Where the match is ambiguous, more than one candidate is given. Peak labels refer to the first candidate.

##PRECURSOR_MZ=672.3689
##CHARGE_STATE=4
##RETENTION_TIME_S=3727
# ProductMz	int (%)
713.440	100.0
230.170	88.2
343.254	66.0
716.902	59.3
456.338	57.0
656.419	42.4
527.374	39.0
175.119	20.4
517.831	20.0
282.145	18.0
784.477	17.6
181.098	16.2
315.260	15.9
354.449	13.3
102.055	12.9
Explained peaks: 175.119 [y1+ +R], 517.831 [y6++], 716.902 [y10++], 343.254 [b1+ +(tmt)-I], 456.338 [b2+ +I], 527.374 [b3+ +A], 656.419 [b4+ +E], 713.440 [b5+ +G], 784.477 [b6+ +A], 315.260 [a1+], 102.055 [imm E], 230.170 [cleaved tag]
Top candidate: (tmt)-IIAEGANGPTTPDADK(tmt)IFIER
Certainty: strong, 90%
Alternatives: none in contention
Elemental formula: C114[13C]8H198N28[15N]2O37; Theoretical neutral mass: 2685.4743 Da; Mass error: -10.3 ppm; Explained intensity: 92%; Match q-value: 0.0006; Protein match: glutamate dehydrogenase [NAD(P)(+)] (glud1b, Q6P3L9); Residues: 384-404; Organism: Danio rerio; Order taken from the database: N7-T11, P12-D15, K16-E20

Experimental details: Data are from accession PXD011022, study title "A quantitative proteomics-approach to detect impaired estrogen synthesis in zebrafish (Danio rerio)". Organism(s): Danio rerio. The sample: material: liver; time: 21 days exposure. The proteins had been digested by trypsin. Acquisition instrument: Q Exactive.